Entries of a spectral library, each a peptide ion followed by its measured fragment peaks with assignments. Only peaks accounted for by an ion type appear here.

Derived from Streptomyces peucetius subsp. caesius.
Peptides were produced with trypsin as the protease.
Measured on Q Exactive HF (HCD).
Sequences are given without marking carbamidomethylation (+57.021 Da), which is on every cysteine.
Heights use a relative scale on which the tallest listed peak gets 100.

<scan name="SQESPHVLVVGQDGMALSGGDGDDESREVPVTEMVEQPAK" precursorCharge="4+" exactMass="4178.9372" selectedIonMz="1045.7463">
<mz_values>301.11 304.10 315.20 345.14 400.18 425.25 426.23 443.26 546.34 572.31 671.38 717.35 765.35 802.41 818.40 878.44 972.49 977.51 1032.50 1058.50 1076.57 1133.59 1144.52 1173.04 1216.55 1228.62 1273.09 1308.61 1433.69</mz_values>
<intensity_values>17 12 100 11 12 14 24 18 11 17 15 32 24 15 18 31 20 48 26 26 50 13 22 54 87 61 42 28 12</intensity_values>
<assignment>"GQD internal" "DGM internal" "y3+" "b3+" "VGQD internal" "y4-H2O+" "y4-NH3+" "y4+" "PHVLV internal" "y5+" "y6+" "b14++" "b7+" "y7+" "b16++" "b8+" "y17++" "b9+" "y9+" "y19++" "b10+" "b11+" "y21++" "y22++" "y23++" "y11+" "y24++" "y25++" "b14+"</assignment>
</scan>
Reliability: 99%

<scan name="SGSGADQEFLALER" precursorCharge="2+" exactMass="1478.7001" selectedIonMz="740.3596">
<mz_values>120.08 145.06 175.12 244.09 271.10 304.16 342.14 417.25 488.28 601.37 748.44 877.48 988.51 1005.54 1120.56 1191.60 1248.63</mz_values>
<intensity_values>49 44 100 24 27 36 25 42 86 67 95 75 34 60 88 20 22</intensity_values>
<assignment>"F immonium" "b2+" "y1+" "DQ internal" "b4-H2O+" "y2+" "b5-H2O+" "y3+" "y4+" "y5+" "y6+" "y7+" "y8-NH3+" "y8+" "y9+" "y10+" "y11+"</assignment>
</scan>
Reliability: 99%